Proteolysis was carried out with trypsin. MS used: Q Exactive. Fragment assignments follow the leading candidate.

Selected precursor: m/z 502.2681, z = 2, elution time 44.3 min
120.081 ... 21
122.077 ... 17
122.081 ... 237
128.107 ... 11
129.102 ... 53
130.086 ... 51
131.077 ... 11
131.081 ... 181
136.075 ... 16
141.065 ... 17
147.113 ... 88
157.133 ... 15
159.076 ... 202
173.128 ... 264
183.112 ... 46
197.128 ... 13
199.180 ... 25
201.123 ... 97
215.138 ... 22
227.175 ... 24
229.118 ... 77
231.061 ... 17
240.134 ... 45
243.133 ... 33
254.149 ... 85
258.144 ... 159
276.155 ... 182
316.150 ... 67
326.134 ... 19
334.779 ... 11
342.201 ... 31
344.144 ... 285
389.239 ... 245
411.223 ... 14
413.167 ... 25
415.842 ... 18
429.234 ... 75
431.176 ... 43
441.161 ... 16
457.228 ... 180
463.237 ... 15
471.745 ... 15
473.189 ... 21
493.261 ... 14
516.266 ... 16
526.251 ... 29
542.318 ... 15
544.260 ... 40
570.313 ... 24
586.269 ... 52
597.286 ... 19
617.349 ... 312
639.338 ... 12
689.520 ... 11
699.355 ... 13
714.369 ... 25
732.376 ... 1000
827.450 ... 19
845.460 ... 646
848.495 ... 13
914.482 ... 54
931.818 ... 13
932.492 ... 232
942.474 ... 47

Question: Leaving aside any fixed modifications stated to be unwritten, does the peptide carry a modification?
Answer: No modifications to list.

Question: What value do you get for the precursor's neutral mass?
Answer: 1002.522 Da, the result of (m/z minus 1.00728) times 2.

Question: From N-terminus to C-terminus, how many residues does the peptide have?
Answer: Peptide length = 9 residues.

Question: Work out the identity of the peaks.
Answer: 147.113 y1 +K | 276.155 y2 +E | 389.239 y3 +I | 617.349 y5 +DI | 732.376 y6 +D | 845.460 y7 +L | 932.492 y8 +S | 159.076 b2 +AS | 129.102 y1-H2O | 130.086 y1-NH3 | 258.144 y2-H2O | 714.369 y6-H2O | 827.450 y7-H2O | 914.482 y8-H2O | 141.065 b2-H2O | 254.149 b3-H2O | 597.286 b6-H2O | 131.081 a2 | 493.261 precursor-H2O++ | 173.128 int SL-CO | 183.112 int SL-H2O | 199.180 int II-CO | 201.123 int SL | 215.138 int IE-CO | 227.175 int II | 229.118 int LD | 231.061 int DD | 243.133 int IE | 316.150 int SLD | 342.201 int DII | 344.144 int LDD | 431.176 int SLDD | 457.228 int LDDI

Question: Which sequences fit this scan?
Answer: ASLDDIIEK
Match probability: 99%
Also possible: none

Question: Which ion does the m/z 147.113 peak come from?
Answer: The peak at m/z 147.113 is assigned to y1, which represents the last residue (K), charge 1+.